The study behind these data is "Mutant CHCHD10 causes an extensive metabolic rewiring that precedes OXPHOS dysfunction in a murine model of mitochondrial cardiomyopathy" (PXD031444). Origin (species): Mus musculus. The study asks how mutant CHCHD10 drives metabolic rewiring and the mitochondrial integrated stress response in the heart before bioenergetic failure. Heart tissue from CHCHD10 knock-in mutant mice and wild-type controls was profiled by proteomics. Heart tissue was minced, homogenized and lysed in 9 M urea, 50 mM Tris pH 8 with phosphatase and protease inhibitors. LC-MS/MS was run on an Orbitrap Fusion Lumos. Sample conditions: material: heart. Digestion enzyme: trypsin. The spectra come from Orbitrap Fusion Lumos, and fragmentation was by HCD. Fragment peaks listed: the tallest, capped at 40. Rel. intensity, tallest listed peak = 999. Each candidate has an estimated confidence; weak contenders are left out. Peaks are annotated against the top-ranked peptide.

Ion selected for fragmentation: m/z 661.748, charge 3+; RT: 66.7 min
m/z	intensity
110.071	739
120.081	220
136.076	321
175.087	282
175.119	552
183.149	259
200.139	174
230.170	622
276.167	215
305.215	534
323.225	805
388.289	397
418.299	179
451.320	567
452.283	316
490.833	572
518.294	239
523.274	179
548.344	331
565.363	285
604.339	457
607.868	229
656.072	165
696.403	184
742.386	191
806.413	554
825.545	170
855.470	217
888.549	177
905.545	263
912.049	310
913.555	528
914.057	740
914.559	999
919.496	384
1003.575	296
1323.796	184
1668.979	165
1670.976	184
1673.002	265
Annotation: imm F 120.081, y1 175.119, a2 200.139, intact tag 305.215, y5++ 490.833, y6++ 548.344, prec-NH3+++ 656.072, b5 888.549, b6 1003.575, y8 1323.796
Top hit: NLK(tmtpro)LDDLFLK(tmtpro)R, probability 60%; other, probability 40%